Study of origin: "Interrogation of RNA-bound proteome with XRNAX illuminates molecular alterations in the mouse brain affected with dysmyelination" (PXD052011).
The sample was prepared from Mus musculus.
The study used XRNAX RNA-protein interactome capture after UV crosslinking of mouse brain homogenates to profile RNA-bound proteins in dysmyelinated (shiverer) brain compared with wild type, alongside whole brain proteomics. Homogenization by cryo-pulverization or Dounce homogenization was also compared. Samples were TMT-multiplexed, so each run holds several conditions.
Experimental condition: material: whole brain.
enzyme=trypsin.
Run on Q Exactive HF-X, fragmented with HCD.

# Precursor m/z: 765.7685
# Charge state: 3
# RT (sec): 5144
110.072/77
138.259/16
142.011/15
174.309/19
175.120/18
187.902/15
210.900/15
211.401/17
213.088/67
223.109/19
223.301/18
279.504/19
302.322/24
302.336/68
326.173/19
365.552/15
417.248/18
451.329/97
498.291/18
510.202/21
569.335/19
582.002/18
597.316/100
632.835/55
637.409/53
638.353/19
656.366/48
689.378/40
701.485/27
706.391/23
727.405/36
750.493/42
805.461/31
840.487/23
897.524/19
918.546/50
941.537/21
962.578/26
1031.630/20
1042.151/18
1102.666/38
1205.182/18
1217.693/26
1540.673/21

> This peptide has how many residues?
18 amino acid residues.

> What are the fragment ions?
175.120 [y1], 706.391 [y6], 805.461 [y7], 918.546 [y8], 1031.630 [y9], 1102.666 [y10], 1217.693 [y11], 569.335 [b2], 656.366 [b3], 727.405 [b4], 840.487 [b5], 941.537 [b6], 597.316 [b8++], 632.835 [b9++], 689.378 [b10++], 638.353 [b3-H2O], 110.072 [Imm-H]

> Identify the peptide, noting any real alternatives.
[TMTpro]-YTSALTHDAILVIAEAFR, near certain